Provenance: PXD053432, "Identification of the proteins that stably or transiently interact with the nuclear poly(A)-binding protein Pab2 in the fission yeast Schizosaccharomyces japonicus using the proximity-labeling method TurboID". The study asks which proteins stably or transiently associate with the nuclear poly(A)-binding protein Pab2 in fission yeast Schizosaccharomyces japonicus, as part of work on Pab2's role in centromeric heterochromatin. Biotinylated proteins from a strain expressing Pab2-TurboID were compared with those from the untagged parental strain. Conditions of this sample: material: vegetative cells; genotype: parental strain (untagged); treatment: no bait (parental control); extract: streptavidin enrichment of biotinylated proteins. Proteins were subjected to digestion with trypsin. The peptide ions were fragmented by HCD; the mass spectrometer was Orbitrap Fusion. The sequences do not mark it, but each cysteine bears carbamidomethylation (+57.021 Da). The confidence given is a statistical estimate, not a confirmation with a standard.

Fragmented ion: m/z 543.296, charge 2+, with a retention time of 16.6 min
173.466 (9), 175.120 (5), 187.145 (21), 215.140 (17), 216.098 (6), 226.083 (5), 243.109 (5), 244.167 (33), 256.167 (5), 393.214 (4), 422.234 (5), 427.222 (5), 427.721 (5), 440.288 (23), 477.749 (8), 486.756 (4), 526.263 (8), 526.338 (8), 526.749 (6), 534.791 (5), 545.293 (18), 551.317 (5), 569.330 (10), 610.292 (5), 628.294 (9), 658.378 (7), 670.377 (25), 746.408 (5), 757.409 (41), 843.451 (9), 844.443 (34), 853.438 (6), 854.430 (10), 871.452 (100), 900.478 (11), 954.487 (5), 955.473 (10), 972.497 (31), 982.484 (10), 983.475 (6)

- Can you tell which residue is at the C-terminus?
  K, that is, lysine.

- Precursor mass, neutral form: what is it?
  The expression (m/z − 1.00728) × 2 evaluates to 1084.577 Da.

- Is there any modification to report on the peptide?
  The answer is no.

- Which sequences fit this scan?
  LTNSTEPVPK - 99%

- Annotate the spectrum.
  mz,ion
187.145,a2
215.140,b2
216.098,internal TN
244.167,y2
427.222,y8-H2O++
427.721,y8-NH3++
440.288,y4
477.749,y9-H2O++
486.756,y9++
534.791,parent-NH3++
551.317,y5-H2O
569.330,y5
628.294,b6-H2O
670.377,y6
757.409,y7
853.438,y8-H2O
854.430,y8-NH3
871.452,y8
954.487,y9-H2O
955.473,y9-NH3
972.497,y9

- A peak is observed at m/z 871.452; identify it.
  The identity of the m/z 871.452 peak is y8: the last 8 residues (NSTEPVPK), charge 1+.

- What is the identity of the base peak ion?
  m/z 871.452 is y8: the last 8 residues (NSTEPVPK), charge 1+.

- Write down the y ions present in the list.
  y2, y4, y5, y6, y7, y8 and y9.